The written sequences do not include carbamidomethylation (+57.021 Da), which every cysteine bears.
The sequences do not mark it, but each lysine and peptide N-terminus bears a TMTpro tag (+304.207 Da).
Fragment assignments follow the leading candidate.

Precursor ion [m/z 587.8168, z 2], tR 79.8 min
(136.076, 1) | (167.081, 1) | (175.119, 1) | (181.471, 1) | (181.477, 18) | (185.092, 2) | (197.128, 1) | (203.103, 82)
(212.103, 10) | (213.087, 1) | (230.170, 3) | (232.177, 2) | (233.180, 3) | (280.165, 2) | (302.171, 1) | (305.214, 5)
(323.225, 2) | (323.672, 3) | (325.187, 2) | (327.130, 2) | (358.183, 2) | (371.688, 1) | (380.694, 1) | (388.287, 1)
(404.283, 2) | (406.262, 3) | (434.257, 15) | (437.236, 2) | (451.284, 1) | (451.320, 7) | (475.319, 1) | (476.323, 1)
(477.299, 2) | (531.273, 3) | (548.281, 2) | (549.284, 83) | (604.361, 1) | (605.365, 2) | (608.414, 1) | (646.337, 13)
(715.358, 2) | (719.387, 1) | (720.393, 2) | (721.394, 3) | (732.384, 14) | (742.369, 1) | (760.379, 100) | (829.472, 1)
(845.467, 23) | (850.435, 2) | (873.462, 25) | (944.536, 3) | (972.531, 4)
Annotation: 760.38 [b4]; 549.28 [b2]; 203.10 [y2]; 873.46 [b5]; 845.47 [a5]; 434.26 [b1]; 732.38 [a4]; 646.34 [b3]; 212.10 [int(PN)]; 305.21 [tag ion]; 972.53 [b6]; 531.27 [b2-H2O]; 406.26 [a1]; 944.54 [a6]; 185.09 [y2-H2O]; 325.19 [int(PNL)]; 327.13 [int(DPN)]; 302.17 [y3]; 213.09 [int(DP)]; 742.37 [b4-H2O]; 197.13 [int(VP)]
Peptide matches:
#1 EDPNLVPS, confident
PTMs: only the fixed ones; Molecular formula: C45[13C]7H84N10[15N]2O18; Calculated monoisotopic mass: 1173.6202 Da; Bond coverage: 6 of 7; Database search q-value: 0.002; Measured neutral mass: 1173.619 Da

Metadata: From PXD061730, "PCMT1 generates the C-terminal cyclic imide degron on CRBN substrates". Species listed for the study: Homo sapiens and Mus musculus. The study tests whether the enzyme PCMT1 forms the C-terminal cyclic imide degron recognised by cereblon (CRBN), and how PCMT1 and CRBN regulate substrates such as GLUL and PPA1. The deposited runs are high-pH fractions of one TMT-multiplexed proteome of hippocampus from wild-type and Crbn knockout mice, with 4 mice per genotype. Conditions of this sample: run type: fraction series; material: hippocampus; tmt channels: wild type and Crbn knockout mice (4 each); fraction: 4. The proteins were cleaved with trypsin. The instrument was Orbitrap Eclipse, and the fragmentation method was HCD.